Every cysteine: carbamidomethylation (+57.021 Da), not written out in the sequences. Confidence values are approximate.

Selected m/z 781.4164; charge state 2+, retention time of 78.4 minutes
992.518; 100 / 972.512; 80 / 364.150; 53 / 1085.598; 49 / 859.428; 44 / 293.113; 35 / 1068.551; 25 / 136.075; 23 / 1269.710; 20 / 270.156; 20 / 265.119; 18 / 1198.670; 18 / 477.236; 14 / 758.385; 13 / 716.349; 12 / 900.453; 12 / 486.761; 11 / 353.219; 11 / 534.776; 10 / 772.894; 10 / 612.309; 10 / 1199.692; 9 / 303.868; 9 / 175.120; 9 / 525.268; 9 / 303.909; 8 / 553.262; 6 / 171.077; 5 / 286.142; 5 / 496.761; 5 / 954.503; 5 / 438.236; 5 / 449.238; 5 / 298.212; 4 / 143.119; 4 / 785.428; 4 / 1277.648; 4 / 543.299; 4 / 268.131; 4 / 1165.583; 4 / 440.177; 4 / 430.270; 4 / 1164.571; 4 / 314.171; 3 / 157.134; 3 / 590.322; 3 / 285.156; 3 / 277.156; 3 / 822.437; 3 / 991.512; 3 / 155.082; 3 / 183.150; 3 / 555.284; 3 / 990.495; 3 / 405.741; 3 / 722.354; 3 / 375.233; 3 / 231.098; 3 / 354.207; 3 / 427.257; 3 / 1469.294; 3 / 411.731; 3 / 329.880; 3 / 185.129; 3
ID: YEALLLTH[+15.9949]ETSIR - 0.70; or other - 0.30
Measured neutral mass: 1560.818 Da
What each peak is: 136.08 = imm Y | 157.13 = int. AL-CO | 175.12 = y1 | 185.13 = int. AL | 231.10 = int. ET | 265.12 = a2 | 293.11 = b2 | 298.21 = int. ALL | 314.17 = int. EAL | 364.15 = b3 | 375.23 = y3 | 427.26 = int. EALL | 449.24 = a4 | 477.24 = b4 | 486.76 = y8++ | 534.78 = b9-H2O++ | 543.30 = y9++ | 590.32 = b5 | 758.39 = y6 | 772.89 = p-NH3++ | 859.43 = y7 | 954.50 = y8-H2O | 972.51 = y8 | 1068.55 = b9-H2O | 1085.60 = y9 | 1198.67 = y10 | 1269.71 = y11

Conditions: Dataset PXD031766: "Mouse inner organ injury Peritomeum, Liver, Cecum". Origin (species): Mus musculus. Experimental condition: strain: C57BL/6J; genotype: wild type; material: peritoneum; site: distant wound; treatment: surface matrix labeling with NHS-biotin and distant injury; time: 24 hours post injury; extract: streptavidin pulldown of biotin-labeled matrix. The enzyme used for digestion was trypsin. Mass spectrometer: Q Exactive HF. Fragmentation method: HCD.